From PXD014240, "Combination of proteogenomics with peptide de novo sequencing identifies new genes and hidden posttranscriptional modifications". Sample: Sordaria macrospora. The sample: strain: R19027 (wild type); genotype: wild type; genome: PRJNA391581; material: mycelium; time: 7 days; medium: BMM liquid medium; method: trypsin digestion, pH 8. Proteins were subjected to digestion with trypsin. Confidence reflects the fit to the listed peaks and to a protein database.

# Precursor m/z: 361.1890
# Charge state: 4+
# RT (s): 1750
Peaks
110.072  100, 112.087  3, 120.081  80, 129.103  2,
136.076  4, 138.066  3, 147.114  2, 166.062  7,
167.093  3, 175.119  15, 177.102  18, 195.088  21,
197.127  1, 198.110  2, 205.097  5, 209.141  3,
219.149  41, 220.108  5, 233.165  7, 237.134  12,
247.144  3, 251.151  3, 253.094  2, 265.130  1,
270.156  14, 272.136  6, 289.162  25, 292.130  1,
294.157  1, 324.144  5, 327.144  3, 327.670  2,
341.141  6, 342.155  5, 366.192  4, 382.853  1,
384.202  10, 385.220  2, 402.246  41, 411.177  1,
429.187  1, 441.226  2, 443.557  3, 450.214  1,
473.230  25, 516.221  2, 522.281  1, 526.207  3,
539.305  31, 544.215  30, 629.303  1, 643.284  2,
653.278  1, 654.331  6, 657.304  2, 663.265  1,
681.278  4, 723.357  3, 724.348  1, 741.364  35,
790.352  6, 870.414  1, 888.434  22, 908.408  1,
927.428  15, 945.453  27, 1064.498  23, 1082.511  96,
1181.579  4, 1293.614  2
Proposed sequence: IFVHGFSDHINR
Probability correct: 99%
Mods: none; Precursor mass error: +0.5 ppm; Protein match: Serine aminopeptidase S33 domain-containing protein (SMACR_06635, A0A8S8ZP31); Measured neutral mass: 1440.727 Da; Termini: one end was not made by the enzyme; Order not fixed by the main ion series: none
Labelled peaks:
* 110.072 = imm. H
* 112.087 = imm. R-NH3
* 120.081 = imm. F
* 167.093 = int HG-CO
* 175.119 = y_1
* 177.102 = int GF-CO
* 195.088 = int HG
* 205.097 = int GF
* 209.141 = int VH-CO
* 219.149 = int FV-CO
* 233.165 = a_2
* 237.134 = int VH
* 247.144 = int FV
* 251.151 = int HI
* 253.094 = int DH
* 270.156 = y_4 2+
* 272.136 = y_2-NH3
* 289.162 = y_2
* 292.130 = int GFS
* 294.157 = int VHG
* 327.670 = y_5 2+
* 342.155 = int HGF
* 384.202 = int FVH
* 385.220 = y_3-NH3
* 402.246 = y_3
* 429.187 = int HGFS
* 441.226 = int FVHG
* 443.557 = y_11 3+
* 473.230 = y_8 2+
* 522.281 = y_4-NH3
* 539.305 = y_4
* 654.331 = y_5
* 723.357 = y_6-H2O
* 741.364 = y_6
* 870.414 = y_7-H2O
* 888.434 = y_7
* 945.453 = y_8
* 1064.498 = y_9-H2O
* 1082.511 = y_9
* 1181.579 = y_10